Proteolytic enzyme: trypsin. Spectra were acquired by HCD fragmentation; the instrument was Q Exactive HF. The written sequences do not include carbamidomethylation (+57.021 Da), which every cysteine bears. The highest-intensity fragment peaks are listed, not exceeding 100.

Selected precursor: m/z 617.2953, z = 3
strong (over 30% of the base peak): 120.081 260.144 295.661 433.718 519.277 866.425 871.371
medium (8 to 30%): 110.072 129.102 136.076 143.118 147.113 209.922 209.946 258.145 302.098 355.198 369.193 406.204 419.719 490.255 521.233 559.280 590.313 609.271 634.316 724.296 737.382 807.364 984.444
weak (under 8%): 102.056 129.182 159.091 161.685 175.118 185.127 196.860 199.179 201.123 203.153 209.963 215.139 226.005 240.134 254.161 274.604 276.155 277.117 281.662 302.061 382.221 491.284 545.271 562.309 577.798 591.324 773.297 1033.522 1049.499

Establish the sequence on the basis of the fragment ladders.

The neutral mass calculated from the precursor m/z 617.2953 and charge 3+ is 1848.864 Da.

Beginning at water plus a proton (19.018), read the y ions from the C-terminus:
y1 147.113: +128.095 = K
y2 276.155: +129.042 = E
y4 609.271: +333.116 = maybe M(+15.99) + W; order not shown
y5 724.296: +115.025 = D
y6 871.371: +147.075 = F
y7 984.444: +113.073 = L/I
From the end of the y ladder to the whole peptide (MH+): 865.43 = unidentified residues

b ladder, read from the N-terminal end, beginning with a proton (1.007):
b2 254.161: +253.154 = maybe P + R; order not shown
b3 382.221: +128.060 = Q
b4 519.277: +137.056 = H
b5 590.313: +71.036 = A
b6 737.382: +147.069 = F
b7 866.425: +129.043 = E

Reading, N- to C-terminus: {253.154}QHAFELFD{333.116}EK (unresolved stretches are given as masses). Read L as L or I.

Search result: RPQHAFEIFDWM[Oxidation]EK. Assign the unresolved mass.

- RP: calculated 253.154, observed 253.154
- WM[Oxidation]: calculated 333.115, observed 333.116
Whole peptide: calculated 1848.862 Da, measured 1848.864.

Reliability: near certain, 99%
Fragment annotation:
  102.056 imm. E
  110.072 imm. H
  120.081 imm. F
  129.102 y1-18
  147.113 y1
  159.091 imm. W
  254.161 b2
  258.145 y2-18
  260.144 b4(2+)
  276.155 y2
  277.117 int(FE)
  295.661 b5(2+)
  369.193 b6(2+)
  382.221 b3
  433.718 b7(2+)
  490.255 b8(2+)
  491.284 a4
  519.277 b4
  545.271 y4-64
  590.313 b5
  609.271 y4
  724.296 y5
  737.382 b6
  807.364 y6-64
  866.425 b7
  871.371 y6
  984.444 y7
  1049.499 y8-64